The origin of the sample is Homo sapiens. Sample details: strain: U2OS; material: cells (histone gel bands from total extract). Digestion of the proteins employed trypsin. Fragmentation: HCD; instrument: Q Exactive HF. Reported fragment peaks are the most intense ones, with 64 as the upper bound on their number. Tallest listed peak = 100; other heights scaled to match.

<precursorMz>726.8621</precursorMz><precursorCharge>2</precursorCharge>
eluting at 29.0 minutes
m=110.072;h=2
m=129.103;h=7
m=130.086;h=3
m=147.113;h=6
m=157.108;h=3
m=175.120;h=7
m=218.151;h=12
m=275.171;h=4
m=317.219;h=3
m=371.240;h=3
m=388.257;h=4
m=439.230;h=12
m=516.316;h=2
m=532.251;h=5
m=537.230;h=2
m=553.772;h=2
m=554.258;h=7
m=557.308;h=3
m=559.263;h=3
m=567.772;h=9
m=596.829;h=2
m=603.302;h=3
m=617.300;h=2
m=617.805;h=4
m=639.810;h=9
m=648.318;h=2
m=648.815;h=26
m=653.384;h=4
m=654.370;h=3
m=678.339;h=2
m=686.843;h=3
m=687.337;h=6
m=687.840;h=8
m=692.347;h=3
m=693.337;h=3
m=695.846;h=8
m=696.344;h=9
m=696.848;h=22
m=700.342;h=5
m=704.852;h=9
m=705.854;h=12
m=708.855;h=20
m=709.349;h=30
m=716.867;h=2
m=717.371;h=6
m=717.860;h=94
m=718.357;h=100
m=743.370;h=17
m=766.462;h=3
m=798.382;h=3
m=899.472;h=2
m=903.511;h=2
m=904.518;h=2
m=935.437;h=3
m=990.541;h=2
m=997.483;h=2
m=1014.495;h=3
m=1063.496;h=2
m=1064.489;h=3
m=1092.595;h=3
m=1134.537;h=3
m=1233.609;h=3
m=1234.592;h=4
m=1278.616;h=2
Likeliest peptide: LTRGEADRDTYR
How sure: near certain, 99%
Close rivals: none
Theoretical neutral mass: 1451.7117 Da
Explained intensity: 50%
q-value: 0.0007
Protein: Small ribosomal subunit protein eS10 (RPS10, P46783)
Order not fixed by the main ion series: L1-R3, G4-E5, A6-D7, T10-Y11
Interpreted peaks:
157.108	y1-H2O
175.120	y1
371.240	b3
439.230	y3
537.230	y4-NH3
554.258	y4
557.308	b5
639.810	b11^2
692.347	y5-H2O
693.337	y5-NH3
717.860	precursor-H2O^2
718.357	precursor-NH3^2
743.370	b7
899.472	b8
997.483	b9-NH3
1014.495	b9
1064.489	y9-H2O
1278.616	b11
Apparently also in the isolation window: GSNTTSHLHQAVAK/2 at m/z 725.87, with y1 147.113, y2 218.151, y3 317.219, y4 388.257, y5 516.316, y7 766.462, b9 935.437, b10 1063.496, b11 1134.537, b12 1233.609